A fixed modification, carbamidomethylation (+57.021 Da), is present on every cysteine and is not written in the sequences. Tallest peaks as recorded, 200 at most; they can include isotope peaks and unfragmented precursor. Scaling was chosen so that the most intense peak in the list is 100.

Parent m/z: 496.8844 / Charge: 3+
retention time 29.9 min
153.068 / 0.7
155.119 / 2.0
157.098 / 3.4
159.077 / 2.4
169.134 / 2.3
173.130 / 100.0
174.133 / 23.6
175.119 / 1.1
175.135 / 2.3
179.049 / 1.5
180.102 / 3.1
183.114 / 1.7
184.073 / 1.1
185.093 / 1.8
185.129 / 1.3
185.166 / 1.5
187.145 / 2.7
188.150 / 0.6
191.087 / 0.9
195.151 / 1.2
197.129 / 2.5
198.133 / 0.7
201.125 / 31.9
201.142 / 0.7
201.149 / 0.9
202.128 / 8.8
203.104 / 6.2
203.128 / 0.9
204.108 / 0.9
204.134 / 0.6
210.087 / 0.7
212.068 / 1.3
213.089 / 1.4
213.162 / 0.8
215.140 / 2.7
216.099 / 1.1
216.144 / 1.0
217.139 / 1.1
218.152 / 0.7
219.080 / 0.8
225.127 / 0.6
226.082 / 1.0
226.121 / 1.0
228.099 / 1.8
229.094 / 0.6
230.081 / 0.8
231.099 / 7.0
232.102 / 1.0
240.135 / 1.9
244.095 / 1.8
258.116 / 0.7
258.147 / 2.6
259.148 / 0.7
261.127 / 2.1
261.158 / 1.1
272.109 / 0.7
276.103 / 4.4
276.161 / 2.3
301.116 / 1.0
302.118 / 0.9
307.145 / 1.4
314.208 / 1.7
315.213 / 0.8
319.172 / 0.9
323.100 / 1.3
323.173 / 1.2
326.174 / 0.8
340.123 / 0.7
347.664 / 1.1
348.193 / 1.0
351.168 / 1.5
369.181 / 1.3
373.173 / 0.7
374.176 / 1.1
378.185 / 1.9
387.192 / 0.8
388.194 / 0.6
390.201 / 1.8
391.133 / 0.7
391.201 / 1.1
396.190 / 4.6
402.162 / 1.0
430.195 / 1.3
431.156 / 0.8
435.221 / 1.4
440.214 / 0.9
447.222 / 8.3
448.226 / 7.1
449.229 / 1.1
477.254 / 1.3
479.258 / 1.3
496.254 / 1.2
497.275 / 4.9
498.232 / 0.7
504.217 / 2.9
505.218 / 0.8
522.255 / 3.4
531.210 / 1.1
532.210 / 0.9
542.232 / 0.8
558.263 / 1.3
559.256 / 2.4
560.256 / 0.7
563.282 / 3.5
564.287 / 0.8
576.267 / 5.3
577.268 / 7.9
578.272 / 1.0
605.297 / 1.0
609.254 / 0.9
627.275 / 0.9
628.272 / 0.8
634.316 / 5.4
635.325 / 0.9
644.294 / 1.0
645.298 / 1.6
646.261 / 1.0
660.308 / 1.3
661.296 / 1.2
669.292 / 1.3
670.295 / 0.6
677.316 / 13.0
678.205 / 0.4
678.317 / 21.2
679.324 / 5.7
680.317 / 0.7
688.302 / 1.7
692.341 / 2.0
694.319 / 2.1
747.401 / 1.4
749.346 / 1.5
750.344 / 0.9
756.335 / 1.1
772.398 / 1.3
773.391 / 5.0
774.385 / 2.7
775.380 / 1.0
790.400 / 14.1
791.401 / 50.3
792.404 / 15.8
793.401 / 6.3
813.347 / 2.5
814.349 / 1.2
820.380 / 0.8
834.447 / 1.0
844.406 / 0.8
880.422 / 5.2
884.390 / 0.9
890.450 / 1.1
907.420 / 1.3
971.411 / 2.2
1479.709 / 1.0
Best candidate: GVTEMSAGSM[Oxidation]SSSNK
Match probability: 90%
Precursor error: +5.5 ppm | Matched intensity: 6% | Bond coverage: 11 of 14 | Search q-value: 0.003 | From protein: Low molecular mass lipoprotein 4 (LP4, Q00801) | Location: 17-31 | Observed mass: 1487.631 Da
Peak assignments: 522.26 -> y5, 157.10 -> b2, 258.15 -> b3, 813.35 -> y8, 971.41 -> y10, 240.14 -> b3-18, 749.35 -> y8-64, 435.22 -> y4, 369.18 -> b4-18, 907.42 -> y10-64, 669.29 -> y6, 814.35 -> y8 13C, 261.16 -> y2, 605.30 -> y6-64, 348.19 -> y3, 884.39 -> y9, 750.34 -> y8-64 13C, 387.19 -> b4, 820.38 -> y9-64, 259.15 -> b3 13C, 670.30 -> y6 13C

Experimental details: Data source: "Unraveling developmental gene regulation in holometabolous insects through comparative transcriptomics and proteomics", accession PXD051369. The sample under study is from Bombyx mori. Experimental condition: material: whole animal; time: egg, freshly laid (white); stage: egg. Protease: trypsin. The fragmentation method was HCD, and the measurements were made on Orbitrap Exploris 480.